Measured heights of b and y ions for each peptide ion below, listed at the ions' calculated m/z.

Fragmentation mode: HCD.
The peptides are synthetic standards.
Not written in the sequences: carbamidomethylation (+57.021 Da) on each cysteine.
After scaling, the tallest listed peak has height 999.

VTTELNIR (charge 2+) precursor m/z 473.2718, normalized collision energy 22
(175.1190 m/z, 20) y1;
(201.1234 m/z, 370) b2;
(288.2030 m/z, 20) y2;
(373.2138 m/z, 180) y6 2+;
(402.2459 m/z, 80) y3;
(423.7376 m/z, 110) y7 2+;
(431.2137 m/z, 20) b4;
(515.3300 m/z, 190) y4;
(644.3726 m/z, 190) y5;
(745.4203 m/z, 999) y6;
(846.4680 m/z, 250) y7

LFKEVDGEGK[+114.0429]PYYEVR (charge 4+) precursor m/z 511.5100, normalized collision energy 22
(175.1190 m/z, 50) y1;
(261.1598 m/z, 150) b2;
(274.1874 m/z, 140) y2;
(283.6503 m/z, 130) y4 2+;
(309.1865 m/z, 40) b5 2+;
(366.7000 m/z, 220) b6 2+;
(395.2107 m/z, 40) b7 2+;
(403.2299 m/z, 490) y3;
(406.5435 m/z, 210) b10 3+;
(413.7083 m/z, 719) y6 2+;
(437.8824 m/z, 90) y10 3+;
(438.8945 m/z, 50) b11 3+;
(459.7320 m/z, 100) b8 2+;
(488.2427 m/z, 60) b9 2+;
(518.2973 m/z, 50) b4;
(534.7773 m/z, 60) y7 2+;
(547.6033 m/z, 50) b13 3+;
(563.2880 m/z, 320) y8 2+;
(566.2933 m/z, 729) y4;
(594.9601 m/z, 460) y14 3+;
(609.3117 m/z, 140) b10 2+;
(617.3657 m/z, 90) b5;
(643.9829 m/z, 999) y15 3+;
(656.3200 m/z, 220) y10 2+;
(713.8335 m/z, 100) y11 2+;
(729.3566 m/z, 150) y5;
(732.3926 m/z, 130) b6;
(739.3698 m/z, 210) b12 2+;
(820.9014 m/z, 60) b13 2+;
(826.4094 m/z, 919) y6;
(827.8890 m/z, 60) y13 2+

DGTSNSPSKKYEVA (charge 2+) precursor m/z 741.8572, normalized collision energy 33
(173.0557 m/z, 300) b2;
(189.1234 m/z, 739) y2;
(274.1034 m/z, 959) b3;
(318.1660 m/z, 100) y3;
(361.1354 m/z, 170) b4;
(461.2556 m/z, 130) y8 2+;
(475.1783 m/z, 130) b5;
(481.2293 m/z, 50) y4;
(501.7462 m/z, 50) b10 2+;
(504.7717 m/z, 120) y9 2+;
(561.7931 m/z, 210) y10 2+;
(562.2103 m/z, 480) b6;
(583.2778 m/z, 290) b11 2+;
(605.3091 m/z, 430) y11 2+;
(609.3243 m/z, 340) y5;
(647.7991 m/z, 999) b12 2+;
(655.8329 m/z, 140) y12 2+;
(659.2631 m/z, 20) b7;
(684.3437 m/z, 480) y13 2+;
(697.3333 m/z, 569) b13 2+;
(737.4192 m/z, 140) y6;
(746.2952 m/z, 40) b8;
(824.4512 m/z, 80) y7;
(874.3901 m/z, 90) b9;
(921.5040 m/z, 719) y8;
(1002.4850 m/z, 260) b10;
(1008.5360 m/z, 260) y9;
(1122.5790 m/z, 150) y10;
(1165.5483 m/z, 140) b11;
(1209.6110 m/z, 120) y11;
(1294.5909 m/z, 100) b12

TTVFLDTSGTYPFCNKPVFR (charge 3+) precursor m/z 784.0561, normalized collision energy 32
(175.1190 m/z, 70) y1;
(203.1026 m/z, 340) b2;
(302.1711 m/z, 210) b3;
(322.1874 m/z, 60) y2;
(449.2395 m/z, 130) b4;
(460.7422 m/z, 40) y7 2+;
(518.3085 m/z, 460) y4;
(562.3235 m/z, 10) b5;
(582.8028 m/z, 529) y9 2+;
(646.4035 m/z, 110) y5;
(664.3344 m/z, 210) y10 2+;
(714.8583 m/z, 50) y11 2+;
(743.3690 m/z, 210) y12 2+;
(760.4464 m/z, 100) y6;
(778.3981 m/z, 60) b7;
(786.8850 m/z, 230) y13 2+;
(837.4089 m/z, 280) y14 2+;
(894.9223 m/z, 380) y15 2+;
(920.4771 m/z, 150) y7;
(922.4517 m/z, 20) b9;
(951.4644 m/z, 260) y16 2+;
(1024.9985 m/z, 260) y17 2+;
(1067.5455 m/z, 100) y8;
(1074.5327 m/z, 90) y18 2+;
(1164.5983 m/z, 999) y9;
(1327.6616 m/z, 120) y10;
(1485.7307 m/z, 60) y12

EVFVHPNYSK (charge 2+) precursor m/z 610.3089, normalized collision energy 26
(147.1128 m/z, 100) y1;
(229.1183 m/z, 370) b2;
(234.1448 m/z, 100) y2;
(373.1850 m/z, 190) y6 2+;
(376.1867 m/z, 370) b3;
(397.2082 m/z, 50) y3;
(422.7192 m/z, 80) y7 2+;
(475.2551 m/z, 90) b4;
(496.2534 m/z, 759) y8 2+;
(511.2511 m/z, 90) y4;
(545.7877 m/z, 150) y9 2+;
(608.3038 m/z, 999) y5;
(612.3140 m/z, 230) b5;
(745.3628 m/z, 699) y6;
(823.4097 m/z, 20) b7;
(844.4312 m/z, 260) y7;
(986.4730 m/z, 50) b8;
(991.4996 m/z, 410) y8;
(1073.5051 m/z, 60) b9

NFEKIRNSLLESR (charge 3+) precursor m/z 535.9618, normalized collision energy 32
(175.1190 m/z, 30) y1;
(252.6425 m/z, 20) y4 2+;
(262.1186 m/z, 130) b2;
(262.1510 m/z, 290) y2;
(391.1612 m/z, 30) b3;
(391.1936 m/z, 70) y3;
(394.7243 m/z, 20) b6 2+;
(451.7458 m/z, 10) b7 2+;
(487.7725 m/z, 140) y8 2+;
(495.2618 m/z, 60) b8 2+;
(504.2776 m/z, 230) y4;
(544.3146 m/z, 350) y9 2+;
(551.8038 m/z, 10) b9 2+;
(608.3621 m/z, 470) y10 2+;
(617.3617 m/z, 50) y5;
(672.8834 m/z, 999) y11 2+;
(704.3937 m/z, 30) y6;
(746.4175 m/z, 160) y12 2+;
(818.4366 m/z, 30) y7

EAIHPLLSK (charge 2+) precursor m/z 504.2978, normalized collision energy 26
(147.1128 m/z, 140) y1;
(201.0870 m/z, 280) b2;
(234.1448 m/z, 230) y2;
(314.1711 m/z, 60) b3;
(347.2289 m/z, 80) y3;
(347.7159 m/z, 320) y6 2+;
(404.2580 m/z, 250) y7 2+;
(439.7766 m/z, 150) y8 2+;
(451.2299 m/z, 250) b4;
(460.3130 m/z, 60) y4;
(557.3657 m/z, 999) y5;
(661.3668 m/z, 50) b6;
(694.4246 m/z, 410) y6;
(774.4509 m/z, 100) b7;
(807.5087 m/z, 110) y7;
(861.4828 m/z, 70) b8;
(878.5458 m/z, 10) y8

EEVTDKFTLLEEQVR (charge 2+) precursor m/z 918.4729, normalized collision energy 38
(175.1190 m/z, 220) y1;
(259.0925 m/z, 719) b2;
(274.1874 m/z, 50) y2;
(358.1609 m/z, 120) b3;
(402.2459 m/z, 180) y3;
(459.2086 m/z, 30) b4;
(531.2885 m/z, 280) y4;
(574.2355 m/z, 30) b5;
(631.8588 m/z, 20) y10 2+;
(660.3311 m/z, 250) y5;
(773.4152 m/z, 400) y6;
(849.3989 m/z, 40) b7;
(886.4993 m/z, 390) y7;
(987.5469 m/z, 869) y8;
(1134.6154 m/z, 999) y9;
(1262.7103 m/z, 310) y10;
(1377.7373 m/z, 220) y11;
(1478.7849 m/z, 220) y12;
(1577.8534 m/z, 30) y13

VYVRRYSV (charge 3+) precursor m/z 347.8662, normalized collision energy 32
(118.0863 m/z, 90) y1;
(205.1183 m/z, 100) y2;
(263.1390 m/z, 40) b2;
(340.6956 m/z, 320) y5 2+;
(390.2298 m/z, 220) y6 2+;
(419.2401 m/z, 40) b6 2+;
(462.7561 m/z, 30) b7 2+;
(471.7614 m/z, 999) y7 2+;
(524.2827 m/z, 70) y4;
(680.3839 m/z, 20) y5

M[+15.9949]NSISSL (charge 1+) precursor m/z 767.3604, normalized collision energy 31
(219.1339 m/z, 50) y2;
(262.0856 m/z, 999) b2;
(306.1660 m/z, 60) y3;
(349.1176 m/z, 599) b3;
(462.2017 m/z, 70) b4;
(549.2337 m/z, 50) b5